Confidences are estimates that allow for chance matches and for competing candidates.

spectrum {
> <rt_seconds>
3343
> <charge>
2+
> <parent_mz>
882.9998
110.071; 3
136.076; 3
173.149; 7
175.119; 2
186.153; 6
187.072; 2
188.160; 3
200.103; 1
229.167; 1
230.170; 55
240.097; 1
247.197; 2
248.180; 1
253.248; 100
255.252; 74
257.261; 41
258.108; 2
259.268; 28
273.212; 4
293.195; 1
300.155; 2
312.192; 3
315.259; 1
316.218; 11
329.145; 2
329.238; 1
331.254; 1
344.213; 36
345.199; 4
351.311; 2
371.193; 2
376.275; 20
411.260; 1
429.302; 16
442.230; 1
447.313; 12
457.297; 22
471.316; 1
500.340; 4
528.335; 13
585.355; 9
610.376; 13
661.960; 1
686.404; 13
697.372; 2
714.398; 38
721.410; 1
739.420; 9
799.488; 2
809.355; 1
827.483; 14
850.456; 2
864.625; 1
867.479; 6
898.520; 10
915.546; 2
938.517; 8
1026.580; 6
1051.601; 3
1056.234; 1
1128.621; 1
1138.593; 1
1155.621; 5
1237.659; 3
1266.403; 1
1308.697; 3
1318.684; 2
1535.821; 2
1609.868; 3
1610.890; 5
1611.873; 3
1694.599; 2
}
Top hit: (tmt)-NLAGEIAQEYAK(tmt)
Match confidence: secure, 99%
PTMs: a TMT 6/10/11-plex tag on the N-terminus and a TMT 6/10/11-plex tag on K12; Share of listed intensity explained: 53%; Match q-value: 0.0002; Order taken from the database: none
Ion assignments: 230.170 -> cleaved tag; 714.398 -> b5; 344.213 -> b1; 457.297 -> b2; 376.275 -> y1; 429.302 -> a2; 827.483 -> b6; 610.376 -> y3; 686.404 -> a5; 528.335 -> b3; 447.313 -> y2; 316.218 -> a1; 898.520 -> b7; 585.355 -> b4; 739.420 -> y4; 938.517 -> y6; 1026.580 -> b8; 867.479 -> y5; 1155.621 -> b9; 500.340 -> a3; 1051.601 -> y7; 136.076 -> immonium Y; 1237.659 -> y9; 1308.697 -> y10; 799.488 -> a6; 1318.684 -> b10; 258.108 -> int(QE); 697.372 -> b5-NH3; 850.456 -> y5-NH3; 329.145 -> int(AQE); 371.193 -> int(LAGE); 300.155 -> int(GEI); 187.072 -> int(GE); 1138.593 -> b9-NH3; 240.097 -> int(QE-H2O); 721.410 -> y4-H2O; 200.103 -> int(AQ); 442.230 -> int(EIAQ)

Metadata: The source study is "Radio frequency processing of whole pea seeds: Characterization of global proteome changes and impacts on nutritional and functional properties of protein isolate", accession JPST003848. organism=Lathyrus oleraceus subsp. oleraceus. Sample conditions: material: seed protein isolate. For digestion, trypsin was used. MS/MS acquired on Q Exactive.